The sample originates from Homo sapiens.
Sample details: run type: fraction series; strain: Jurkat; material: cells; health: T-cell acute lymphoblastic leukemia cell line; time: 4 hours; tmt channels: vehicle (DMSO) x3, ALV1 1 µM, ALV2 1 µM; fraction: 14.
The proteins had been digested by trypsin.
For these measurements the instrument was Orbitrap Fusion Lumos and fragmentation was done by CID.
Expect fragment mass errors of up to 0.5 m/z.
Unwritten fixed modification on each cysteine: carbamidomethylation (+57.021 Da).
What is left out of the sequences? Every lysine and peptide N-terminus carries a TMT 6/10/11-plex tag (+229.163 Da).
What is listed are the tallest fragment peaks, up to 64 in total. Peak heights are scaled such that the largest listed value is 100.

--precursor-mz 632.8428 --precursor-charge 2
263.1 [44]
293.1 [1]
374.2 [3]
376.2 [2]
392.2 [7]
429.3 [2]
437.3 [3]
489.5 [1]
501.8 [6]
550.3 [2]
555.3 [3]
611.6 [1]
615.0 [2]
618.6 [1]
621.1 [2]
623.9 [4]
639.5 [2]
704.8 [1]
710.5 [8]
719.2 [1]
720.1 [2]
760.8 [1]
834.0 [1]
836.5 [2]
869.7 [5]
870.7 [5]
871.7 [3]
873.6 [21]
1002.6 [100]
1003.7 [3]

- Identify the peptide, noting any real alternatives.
  #1 QAPLAYEPF (firm)

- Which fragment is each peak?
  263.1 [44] [y2]
293.1 [1] [unassigned]
374.2 [3] [y3-H2O]
376.2 [2] [unassigned]
392.2 [7] [y3]
429.3 [2] [b2]
437.3 [3] [unassigned]
489.5 [1] [unassigned]
501.8 [6] [unassigned]
550.3 [2] [unassigned]
555.3 [3] [y4]
611.6 [1] [unassigned]
615.0 [2] [unassigned]
618.6 [1] [unassigned]
621.1 [2] [unassigned]
623.9 [4] [precursor-H2O++]
639.5 [2] [b4]
704.8 [1] [unassigned]
710.5 [8] [b5]
719.2 [1] [unassigned]
720.1 [2] [unassigned]
760.8 [1] [unassigned]
834.0 [1] [unassigned]
836.5 [2] [unassigned]
869.7 [5] [unassigned]
870.7 [5] [unassigned]
871.7 [3] [unassigned]
873.6 [21] [b6]
1002.6 [100] [b7]
1003.7 [3] [b7 13C]

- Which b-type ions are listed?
  b2, b4, b5, b6 and b7.

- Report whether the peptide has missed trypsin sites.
  No missed cleavages.

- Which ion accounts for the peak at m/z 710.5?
  m/z 710.5 represents b5, namely the first 5 residues (QAPLA), charge 1+.